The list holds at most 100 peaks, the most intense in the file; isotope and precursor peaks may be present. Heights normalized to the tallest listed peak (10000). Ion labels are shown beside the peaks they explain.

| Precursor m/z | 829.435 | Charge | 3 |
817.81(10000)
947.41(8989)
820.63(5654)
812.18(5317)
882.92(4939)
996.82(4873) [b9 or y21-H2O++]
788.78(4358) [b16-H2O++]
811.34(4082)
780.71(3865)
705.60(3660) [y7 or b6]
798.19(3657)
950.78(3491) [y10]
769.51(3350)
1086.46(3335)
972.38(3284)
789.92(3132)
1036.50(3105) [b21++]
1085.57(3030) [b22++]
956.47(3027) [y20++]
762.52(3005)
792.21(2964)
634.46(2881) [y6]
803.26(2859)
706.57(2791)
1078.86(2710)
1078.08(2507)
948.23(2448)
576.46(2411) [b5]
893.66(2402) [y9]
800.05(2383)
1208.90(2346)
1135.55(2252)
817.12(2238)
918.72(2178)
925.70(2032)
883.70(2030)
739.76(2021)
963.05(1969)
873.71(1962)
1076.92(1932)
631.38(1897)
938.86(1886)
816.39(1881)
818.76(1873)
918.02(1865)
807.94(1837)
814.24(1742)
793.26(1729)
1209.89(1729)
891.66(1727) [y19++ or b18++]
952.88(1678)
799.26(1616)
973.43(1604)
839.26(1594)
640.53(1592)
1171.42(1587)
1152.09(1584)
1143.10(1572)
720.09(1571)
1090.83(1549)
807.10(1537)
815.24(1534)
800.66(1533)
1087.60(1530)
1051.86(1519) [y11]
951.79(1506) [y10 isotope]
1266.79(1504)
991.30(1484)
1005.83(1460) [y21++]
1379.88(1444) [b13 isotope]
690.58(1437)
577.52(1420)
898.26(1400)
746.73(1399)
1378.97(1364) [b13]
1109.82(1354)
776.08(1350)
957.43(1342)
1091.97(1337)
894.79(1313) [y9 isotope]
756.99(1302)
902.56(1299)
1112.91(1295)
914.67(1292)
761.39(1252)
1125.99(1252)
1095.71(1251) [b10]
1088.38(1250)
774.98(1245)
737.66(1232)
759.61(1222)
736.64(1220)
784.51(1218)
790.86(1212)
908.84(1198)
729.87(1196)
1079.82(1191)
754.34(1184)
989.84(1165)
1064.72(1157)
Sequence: AIEYVESGM(+15.99)VLGLGTGSTAAFVVAK, 0.95
Explained intensity: 20%
Neutral mass: 2485.283 Da
Residues whose order the peaks leave open: A1-Y4, E6-V10, L11-L13, S17-A19, A20-F21, V23-K25

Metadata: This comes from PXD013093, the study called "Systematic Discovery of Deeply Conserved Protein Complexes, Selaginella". The sample comes from Selaginella moellendorffii. Proteins were proteolysed with trypsin. Which instrument? Orbitrap Fusion Lumos. Fragment tolerance: 0.5 m/z.